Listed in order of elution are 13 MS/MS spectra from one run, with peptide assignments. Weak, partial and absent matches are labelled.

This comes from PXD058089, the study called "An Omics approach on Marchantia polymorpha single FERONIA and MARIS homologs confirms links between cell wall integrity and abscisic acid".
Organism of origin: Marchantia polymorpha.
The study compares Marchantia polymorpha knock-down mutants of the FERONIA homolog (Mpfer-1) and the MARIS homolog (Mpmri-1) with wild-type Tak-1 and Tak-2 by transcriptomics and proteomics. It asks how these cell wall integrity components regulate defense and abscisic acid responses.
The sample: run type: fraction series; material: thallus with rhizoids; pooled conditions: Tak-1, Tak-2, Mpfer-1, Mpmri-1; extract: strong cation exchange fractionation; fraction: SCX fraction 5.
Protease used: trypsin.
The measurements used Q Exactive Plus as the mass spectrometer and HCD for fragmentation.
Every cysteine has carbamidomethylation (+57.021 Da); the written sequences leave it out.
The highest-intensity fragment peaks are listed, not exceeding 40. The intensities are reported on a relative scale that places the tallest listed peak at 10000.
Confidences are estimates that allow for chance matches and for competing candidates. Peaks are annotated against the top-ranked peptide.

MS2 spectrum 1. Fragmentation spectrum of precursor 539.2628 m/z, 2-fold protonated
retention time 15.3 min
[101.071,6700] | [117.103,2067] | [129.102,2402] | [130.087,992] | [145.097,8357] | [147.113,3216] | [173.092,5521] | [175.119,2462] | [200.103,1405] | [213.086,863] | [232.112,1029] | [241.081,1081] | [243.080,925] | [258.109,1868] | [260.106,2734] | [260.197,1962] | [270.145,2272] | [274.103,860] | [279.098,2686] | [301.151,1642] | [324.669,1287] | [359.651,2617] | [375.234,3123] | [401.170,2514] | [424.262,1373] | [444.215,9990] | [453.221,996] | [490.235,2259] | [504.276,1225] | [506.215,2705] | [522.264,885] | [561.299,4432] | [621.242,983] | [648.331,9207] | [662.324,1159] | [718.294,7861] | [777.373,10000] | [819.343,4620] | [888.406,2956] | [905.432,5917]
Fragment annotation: y1 at 175.119, y3 at 375.234, y4 at 504.276, y5 at 561.299, y6 at 648.331, y6²⁺ at 324.669, y7 at 777.373, y8 at 905.432, y8²⁺ at 453.221, b2 at 173.092, b3 at 301.151, y8-NH3 at 888.406, y8-H2O²⁺ at 444.215, a2 at 145.097, internal AQ at 200.103, internal QE at 258.109, internal ESG at 274.103, imm(Q) at 101.071
Putative IDs:
- TAQESGESLR [0.99]
Molecular formula: C42H72N14O19; Calculated monoisotopic mass: 1076.5098 Da; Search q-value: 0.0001; Protein: NAD(P)-binding domain-containing protein (AXG93_685s1050, A0A176WFE3)
Likely interfering peptide: VCTPDGNCR, 2+, precursor 539.72. Ions: b2 at 260.106, y4 at 506.215, y5 at 621.242, y6 at 718.294, y7 at 819.343

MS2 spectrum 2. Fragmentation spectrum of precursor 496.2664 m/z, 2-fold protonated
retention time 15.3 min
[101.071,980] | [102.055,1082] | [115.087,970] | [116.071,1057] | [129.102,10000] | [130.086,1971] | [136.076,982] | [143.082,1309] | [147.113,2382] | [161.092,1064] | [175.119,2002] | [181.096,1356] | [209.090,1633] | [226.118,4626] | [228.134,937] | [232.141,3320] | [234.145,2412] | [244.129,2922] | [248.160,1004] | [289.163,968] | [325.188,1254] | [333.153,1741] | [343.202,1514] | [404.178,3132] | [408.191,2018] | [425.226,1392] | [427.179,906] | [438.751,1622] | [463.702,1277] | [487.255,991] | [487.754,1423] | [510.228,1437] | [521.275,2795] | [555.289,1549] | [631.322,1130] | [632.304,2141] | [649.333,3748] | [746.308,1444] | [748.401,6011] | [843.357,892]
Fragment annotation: y1 at 147.113, y2 at 248.160, y3 at 408.191, y4 at 521.275, y5 at 649.333, y6 at 748.401, y7²⁺ at 438.751, b2 at 244.129, y1-H2O at 129.102, y1-NH3 at 130.086, y5-H2O at 631.322, y5-NH3 at 632.304, b2-H2O at 226.118, b3-H2O at 325.188, parent-H2O²⁺ at 487.255, parent-NH3²⁺ at 487.754, internal VQ at 228.134, imm(Q) at 101.071
Putative IDs:
- DKVQLCTK [0.50]
- DKVQICTK [0.50]

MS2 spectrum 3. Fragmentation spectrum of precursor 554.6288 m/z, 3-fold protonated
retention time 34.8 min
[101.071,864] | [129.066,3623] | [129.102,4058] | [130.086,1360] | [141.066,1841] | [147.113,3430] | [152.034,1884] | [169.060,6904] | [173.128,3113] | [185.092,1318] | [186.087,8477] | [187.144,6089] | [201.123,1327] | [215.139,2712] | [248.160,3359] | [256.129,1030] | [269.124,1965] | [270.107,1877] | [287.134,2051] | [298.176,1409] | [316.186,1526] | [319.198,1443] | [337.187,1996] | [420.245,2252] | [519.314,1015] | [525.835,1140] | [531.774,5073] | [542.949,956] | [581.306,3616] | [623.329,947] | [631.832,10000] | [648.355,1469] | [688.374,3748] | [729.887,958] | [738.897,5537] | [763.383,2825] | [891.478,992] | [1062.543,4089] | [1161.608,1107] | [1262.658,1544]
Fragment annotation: y1 at 147.113, y2 at 248.160, y3 at 319.198, y4 at 420.245, y5 at 519.314, y6 at 648.355, y7 at 763.383, y8 at 891.478, y10 at 1062.543, y10²⁺ at 531.774, y11 at 1161.608, y11²⁺ at 581.306, y12 at 1262.658, y12²⁺ at 631.832, y13²⁺ at 688.374, y14²⁺ at 738.897, b2 at 186.087, b3 at 287.134, y1-H2O at 129.102, y1-NH3 at 130.086, y14-H2O²⁺ at 729.887, b2-NH3 at 169.060, b3-H2O at 269.124, b3-NH3 at 270.107, internal TV-CO at 173.128, internal TI-CO at 187.144, internal TV at 201.123, internal TI at 215.139, internal TIT-H2O at 298.176, internal TIT at 316.186, imm(Q) at 101.071
Putative IDs:
- GQTITVGNKDEVTATK [0.99]
Molecular formula: C69H120N20O27; Calculated monoisotopic mass: 1660.8632 Da; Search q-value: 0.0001; Protein: Uncharacterized protein (MARPO_0018s0008, A0A2R6XFC9)

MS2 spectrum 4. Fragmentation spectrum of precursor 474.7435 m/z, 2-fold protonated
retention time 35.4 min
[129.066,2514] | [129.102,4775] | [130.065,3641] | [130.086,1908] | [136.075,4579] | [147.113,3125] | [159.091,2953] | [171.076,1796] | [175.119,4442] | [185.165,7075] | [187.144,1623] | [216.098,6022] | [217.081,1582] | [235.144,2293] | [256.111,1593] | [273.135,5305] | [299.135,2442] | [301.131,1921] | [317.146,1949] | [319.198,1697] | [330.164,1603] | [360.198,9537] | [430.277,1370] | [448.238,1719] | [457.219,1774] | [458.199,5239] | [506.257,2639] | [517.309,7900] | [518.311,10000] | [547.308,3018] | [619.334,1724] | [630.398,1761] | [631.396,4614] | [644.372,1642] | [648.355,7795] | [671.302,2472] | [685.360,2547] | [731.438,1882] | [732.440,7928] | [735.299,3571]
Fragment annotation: y1 at 147.113, y3 at 319.198, y4 at 448.238, y5 at 547.308, y6 at 648.355, b2 at 301.131, y1-H2O at 129.102, y1-NH3 at 130.086, a2 at 273.135, internal TVE at 330.164, imm(W) at 159.091
Putative IDs:
- NWTVETAK [0.99]
Molecular formula: C42H65N11O14; Calculated monoisotopic mass: 947.4712 Da; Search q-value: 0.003; Protein: acylphosphatase (AXG93_424s1020, A0A176WBP9)
Likely interfering peptide: TNTISAIAR, 2+, precursor 473.77. Ions: y1 at 175.119, b2 at 216.098, b3 at 317.146, y4 at 430.277, y5 at 517.309, y7 at 731.438

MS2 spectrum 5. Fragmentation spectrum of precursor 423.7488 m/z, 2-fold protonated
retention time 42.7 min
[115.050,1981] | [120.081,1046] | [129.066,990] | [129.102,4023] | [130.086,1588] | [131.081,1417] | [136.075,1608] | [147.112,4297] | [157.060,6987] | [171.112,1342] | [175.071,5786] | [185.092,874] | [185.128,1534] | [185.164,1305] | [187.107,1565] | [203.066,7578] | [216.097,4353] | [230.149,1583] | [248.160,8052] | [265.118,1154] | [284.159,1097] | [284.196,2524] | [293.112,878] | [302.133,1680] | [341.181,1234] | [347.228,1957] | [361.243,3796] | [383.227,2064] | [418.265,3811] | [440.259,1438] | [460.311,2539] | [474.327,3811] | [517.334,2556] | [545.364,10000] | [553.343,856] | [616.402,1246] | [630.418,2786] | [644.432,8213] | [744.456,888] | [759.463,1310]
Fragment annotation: y1 at 147.112, y2 at 248.160, y3 at 361.243, y4 at 474.327, y5 at 545.364, y6 at 644.432, y7 at 759.463, b2 at 203.066, b3 at 302.133, y1-H2O at 129.102, y1-NH3 at 130.086, y2-H2O at 230.149, a2 at 175.071, internal VA at 171.112, internal AL at 185.128, internal VAL at 284.196
Putative IDs:
- SDVALLTK [0.99]
Molecular formula: C37H67N9O13; Calculated monoisotopic mass: 845.4858 Da; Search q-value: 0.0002

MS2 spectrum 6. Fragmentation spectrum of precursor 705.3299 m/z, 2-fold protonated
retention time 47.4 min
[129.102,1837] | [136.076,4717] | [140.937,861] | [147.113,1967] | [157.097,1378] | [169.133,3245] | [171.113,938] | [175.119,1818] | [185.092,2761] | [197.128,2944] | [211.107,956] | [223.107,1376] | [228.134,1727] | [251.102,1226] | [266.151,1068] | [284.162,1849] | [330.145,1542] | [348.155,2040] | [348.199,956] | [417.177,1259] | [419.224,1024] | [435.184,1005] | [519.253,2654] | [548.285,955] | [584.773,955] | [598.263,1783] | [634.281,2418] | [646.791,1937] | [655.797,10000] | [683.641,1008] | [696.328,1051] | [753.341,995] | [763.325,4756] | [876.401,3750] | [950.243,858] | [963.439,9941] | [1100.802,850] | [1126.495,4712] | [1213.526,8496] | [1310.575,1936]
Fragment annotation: y1 at 175.119, y4 at 519.253, y5 at 634.281, y6 at 763.325, y7 at 876.401, y8 at 963.439, y9 at 1126.495, y10 at 1213.526, y11 at 1310.575, y11²⁺ at 655.797, b2 at 197.128, b3 at 284.162, y10-H2O²⁺ at 598.263, y11-H2O²⁺ at 646.791, b3-H2O at 266.151, a2 at 169.133, parent-H2O²⁺ at 696.328, internal PS-CO at 157.097, internal PS at 185.092, internal SY-CO at 223.107, internal SY at 251.102, internal PSY-H2O at 330.145, internal PSY at 348.155, internal PSYS at 435.184, imm(Y) at 136.076
Putative IDs:
- VPSYSIEDTNER [0.99]
Molecular formula: C59H92N16O24; Calculated monoisotopic mass: 1408.6470 Da; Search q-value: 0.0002

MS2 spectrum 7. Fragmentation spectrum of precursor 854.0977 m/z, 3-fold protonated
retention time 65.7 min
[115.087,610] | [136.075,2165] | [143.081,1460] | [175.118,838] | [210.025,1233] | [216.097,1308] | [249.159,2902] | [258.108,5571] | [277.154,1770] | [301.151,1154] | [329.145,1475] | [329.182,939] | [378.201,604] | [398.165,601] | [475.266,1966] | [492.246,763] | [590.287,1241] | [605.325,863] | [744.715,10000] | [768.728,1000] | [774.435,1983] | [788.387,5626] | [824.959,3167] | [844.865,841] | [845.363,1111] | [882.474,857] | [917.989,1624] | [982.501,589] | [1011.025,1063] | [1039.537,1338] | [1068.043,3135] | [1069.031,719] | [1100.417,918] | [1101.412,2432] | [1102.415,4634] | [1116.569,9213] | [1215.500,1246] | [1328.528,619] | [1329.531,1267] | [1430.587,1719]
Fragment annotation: y1 at 175.118, y16²⁺ at 774.435, y17²⁺ at 824.959, y18²⁺ at 882.474, y19²⁺ at 917.989, y21²⁺ at 1011.025, y22²⁺ at 1039.537, y23²⁺ at 1068.043, y24²⁺ at 1116.569, b2 at 143.081, b3 at 258.108, b4 at 329.145, a2 at 115.087, a4 at 301.151, internal SLGA at 329.182, internal PGGGE at 398.165
Putative IDs:
- AADAPGGGEADTPSLGAAGPSLPARPTR [0.90]
Molecular formula: C107H174N34O39; Calculated monoisotopic mass: 2559.2677 Da; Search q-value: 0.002; Protein: AIG1-type G domain-containing protein (AXG93_3296s1110, A0A176WM66)

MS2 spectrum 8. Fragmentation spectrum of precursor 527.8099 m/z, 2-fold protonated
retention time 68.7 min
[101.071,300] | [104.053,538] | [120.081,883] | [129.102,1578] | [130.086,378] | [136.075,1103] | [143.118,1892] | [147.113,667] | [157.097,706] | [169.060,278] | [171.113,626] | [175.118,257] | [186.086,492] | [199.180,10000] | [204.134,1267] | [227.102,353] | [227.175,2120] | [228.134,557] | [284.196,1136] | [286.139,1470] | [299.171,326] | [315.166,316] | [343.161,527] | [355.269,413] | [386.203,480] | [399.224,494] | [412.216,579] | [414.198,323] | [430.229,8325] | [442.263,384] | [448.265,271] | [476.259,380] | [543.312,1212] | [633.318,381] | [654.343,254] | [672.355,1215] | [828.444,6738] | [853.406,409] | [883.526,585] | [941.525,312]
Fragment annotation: y1 at 147.113, y2 at 204.134, y4 at 430.229, y5 at 543.312, y6 at 672.355, y8 at 828.444, y9 at 941.525, b2 at 227.175, b3 at 284.196, y1-H2O at 129.102, y1-NH3 at 130.086, y3-H2O at 315.166, y4-H2O at 412.216, y6-H2O at 654.343, a2 at 199.180, internal IG-CO at 143.118, internal GV at 157.097, internal IG at 171.113, internal PE at 227.102, internal GVE at 286.139, internal IGVE at 399.224
Putative IDs:
- LIGVEIPEGK [0.99]
Molecular formula: C48H83N11O15; Calculated monoisotopic mass: 1053.6070 Da; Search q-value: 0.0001

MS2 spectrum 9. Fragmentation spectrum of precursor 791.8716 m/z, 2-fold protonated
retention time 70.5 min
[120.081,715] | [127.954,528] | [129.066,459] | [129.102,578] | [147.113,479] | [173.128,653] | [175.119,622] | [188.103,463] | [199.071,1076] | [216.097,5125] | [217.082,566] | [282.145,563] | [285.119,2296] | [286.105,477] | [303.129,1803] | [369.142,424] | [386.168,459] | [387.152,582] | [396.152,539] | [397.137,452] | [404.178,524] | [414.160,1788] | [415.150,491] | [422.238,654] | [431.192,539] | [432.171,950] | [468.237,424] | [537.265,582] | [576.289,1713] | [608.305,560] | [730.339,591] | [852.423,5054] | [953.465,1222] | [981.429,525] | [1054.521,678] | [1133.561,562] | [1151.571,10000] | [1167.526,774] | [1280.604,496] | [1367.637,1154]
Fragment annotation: y1 at 147.113, y3 at 422.238, y4 at 537.265, y5 at 608.305, y7 at 852.423, y8 at 953.465, y9 at 1054.521, y10 at 1151.571, y10²⁺ at 576.289, y11 at 1280.604, y12 at 1367.637, b2 at 216.097, b3 at 303.129, b4 at 432.171, y1-H2O at 129.102, y8-H2O²⁺ at 468.237, y10-H2O at 1133.561, b2-NH3 at 199.071, b3-H2O at 285.119, b3-NH3 at 286.105, b4-H2O at 414.160, a2 at 188.103, a4 at 404.178, internal SE at 217.082, internal PFAD at 431.192, imm(F) at 120.081
Putative IDs:
- TNSEPTTPFADFQK [0.99]
Molecular formula: C70H103N17O25; Calculated monoisotopic mass: 1581.7311 Da; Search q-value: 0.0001; Protein: Lipoxygenase (AXG93_2507s1220, A0A176W5K5)

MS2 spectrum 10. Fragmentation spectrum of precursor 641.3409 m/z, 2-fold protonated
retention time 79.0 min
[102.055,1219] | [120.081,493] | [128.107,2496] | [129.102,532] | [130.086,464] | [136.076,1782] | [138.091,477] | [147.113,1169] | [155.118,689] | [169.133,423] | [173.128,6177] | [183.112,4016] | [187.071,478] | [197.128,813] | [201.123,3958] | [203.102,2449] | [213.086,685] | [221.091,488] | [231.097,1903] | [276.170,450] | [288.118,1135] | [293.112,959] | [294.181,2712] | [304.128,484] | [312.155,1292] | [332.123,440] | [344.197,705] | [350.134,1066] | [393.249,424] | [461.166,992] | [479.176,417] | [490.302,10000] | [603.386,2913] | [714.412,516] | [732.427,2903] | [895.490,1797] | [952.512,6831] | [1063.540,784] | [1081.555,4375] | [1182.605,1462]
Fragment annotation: y1 at 147.113, y2 at 294.181, y3 at 393.249, y4 at 490.302, y5 at 603.386, y6 at 732.427, y7 at 895.490, y8 at 952.512, y9 at 1081.555, y10 at 1182.605, b2 at 201.123, y1-H2O at 129.102, y1-NH3 at 130.086, y2-H2O at 276.170, y6-H2O at 714.412, y9-H2O at 1063.540, b2-H2O at 183.112, b3-H2O at 312.155, a2 at 173.128, internal PV-CO at 169.133, internal EG at 187.071, internal PV at 197.128, internal TE-CO at 203.102, internal TE-H2O at 213.086, internal GY at 221.091, internal TE at 231.097, internal TEG at 288.118, internal YE at 293.112, internal EGY-H2O at 332.123, internal PVF at 344.197, internal EGY at 350.134, internal EGYE at 479.176, imm(E) at 102.055, imm(F) at 120.081, imm(Y) at 136.076
Putative IDs:
- VTEGYELPVFK [0.99]
Molecular formula: C61H92N12O18; Calculated monoisotopic mass: 1280.6653 Da; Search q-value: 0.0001; Protein: Gelsolin-like domain-containing protein (Mp_7g09750, A0AAF6BXV9)

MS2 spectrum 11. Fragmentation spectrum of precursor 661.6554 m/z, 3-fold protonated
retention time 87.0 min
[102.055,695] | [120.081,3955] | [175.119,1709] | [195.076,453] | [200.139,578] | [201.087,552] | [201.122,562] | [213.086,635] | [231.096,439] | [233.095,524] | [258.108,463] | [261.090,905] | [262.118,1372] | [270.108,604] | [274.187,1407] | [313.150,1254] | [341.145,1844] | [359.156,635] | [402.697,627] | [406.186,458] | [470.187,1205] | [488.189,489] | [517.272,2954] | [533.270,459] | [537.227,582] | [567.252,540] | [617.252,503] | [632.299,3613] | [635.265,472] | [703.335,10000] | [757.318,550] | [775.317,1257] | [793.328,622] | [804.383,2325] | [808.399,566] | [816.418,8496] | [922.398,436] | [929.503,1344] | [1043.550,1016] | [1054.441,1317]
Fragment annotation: y1 at 175.119, y2 at 274.187, y4 at 517.272, y5 at 632.299, y6 at 703.335, y7 at 816.418, y8 at 929.503, y9 at 1043.550, b2 at 231.096, b4 at 359.156, b6 at 635.265, b8 at 793.328, b10 at 1054.441, y14-NH3²⁺ at 804.383, b2-H2O at 213.086, b3-H2O at 270.108, b4-H2O at 341.145, b5-H2O at 470.187, b6-H2O at 617.252, b8-H2O at 775.317, b9-H2O at 922.398, a1 at 102.055, internal AE at 201.087, internal GAE at 258.108, internal FN at 262.118, imm(F) at 120.081
Putative IDs:
- ETGAEFGTFNILADNEVR [0.99]
Molecular formula: C86H131N23O31; Calculated monoisotopic mass: 1981.9381 Da; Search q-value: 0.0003; Protein: Thioredoxin domain-containing protein (AXG93_17s1020, A0A176VHX6)

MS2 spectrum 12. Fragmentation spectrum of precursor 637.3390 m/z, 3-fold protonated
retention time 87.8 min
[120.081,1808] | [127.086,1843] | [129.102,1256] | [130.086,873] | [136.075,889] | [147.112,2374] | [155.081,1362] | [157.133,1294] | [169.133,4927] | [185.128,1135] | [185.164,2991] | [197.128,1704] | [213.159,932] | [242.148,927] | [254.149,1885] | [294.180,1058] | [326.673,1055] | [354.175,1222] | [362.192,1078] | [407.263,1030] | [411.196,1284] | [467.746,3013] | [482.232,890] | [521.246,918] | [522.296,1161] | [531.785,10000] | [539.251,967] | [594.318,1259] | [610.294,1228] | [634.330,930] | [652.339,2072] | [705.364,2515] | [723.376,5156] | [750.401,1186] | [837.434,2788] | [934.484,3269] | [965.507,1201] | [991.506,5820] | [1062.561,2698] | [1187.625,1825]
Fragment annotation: y1 at 147.112, y2 at 294.180, y3 at 407.263, y4 at 522.296, y6 at 750.401, y7 at 837.434, y8 at 934.484, y8²⁺ at 467.746, y9 at 991.506, y11 at 1187.625, y11²⁺ at 594.318, b2 at 185.128, b3 at 242.148, b9 at 652.339, b10 at 723.376, y1-H2O at 129.102, y1-NH3 at 130.086, b9-H2O at 634.330, b10-H2O at 705.364, a2 at 157.133, internal GP-CO at 127.086, internal GP at 155.081, internal PV-CO at 169.133, internal PV at 197.128, internal PVG at 254.149, internal PGAGA at 354.175, imm(F) at 120.081
Putative IDs:
- IAGAGPGAGAPVGPSLDDLFK [0.99]
Molecular formula: C86H136N22O27; Calculated monoisotopic mass: 1908.9945 Da; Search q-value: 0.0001

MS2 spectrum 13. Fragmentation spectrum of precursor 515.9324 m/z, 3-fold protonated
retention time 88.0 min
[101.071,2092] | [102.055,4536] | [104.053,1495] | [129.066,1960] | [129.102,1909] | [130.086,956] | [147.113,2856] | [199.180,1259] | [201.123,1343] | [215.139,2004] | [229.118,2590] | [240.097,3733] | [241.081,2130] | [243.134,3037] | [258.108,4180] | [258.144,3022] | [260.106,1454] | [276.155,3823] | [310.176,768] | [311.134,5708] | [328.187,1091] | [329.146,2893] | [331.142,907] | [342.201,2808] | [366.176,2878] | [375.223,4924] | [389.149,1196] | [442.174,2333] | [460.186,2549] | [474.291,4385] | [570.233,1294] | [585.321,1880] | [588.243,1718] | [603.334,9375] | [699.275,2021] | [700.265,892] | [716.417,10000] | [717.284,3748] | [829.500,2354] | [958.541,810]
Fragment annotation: y1 at 147.113, y2 at 276.155, y3 at 375.223, y4 at 474.291, y5 at 603.334, y6 at 716.417, y7 at 829.500, y8 at 958.541, b2 at 258.108, b3 at 329.146, b4 at 460.186, b5 at 588.243, b6 at 717.284, y1-H2O at 129.102, y1-NH3 at 130.086, y2-H2O at 258.144, y5-H2O at 585.321, b2-H2O at 240.097, b2-NH3 at 241.081, b3-H2O at 311.134, b4-H2O at 442.174, b5-H2O at 570.233, b6-H2O at 699.275, b6-NH3 at 700.265, a1 at 102.055, internal EV-CO at 201.123, internal EL-CO at 215.139, internal EV at 229.118, internal EL at 243.134, internal MQ at 260.106, internal EVV-H2O at 310.176, internal EVV at 328.187, internal QAM at 331.142, internal IEV at 342.201, internal MQE at 389.149, imm(Q) at 101.071, imm(M) at 104.053
Putative IDs:
- EQAMQELIEVVEK [0.99]
Molecular formula: C66H112N16O24S; Calculated monoisotopic mass: 1544.7756 Da; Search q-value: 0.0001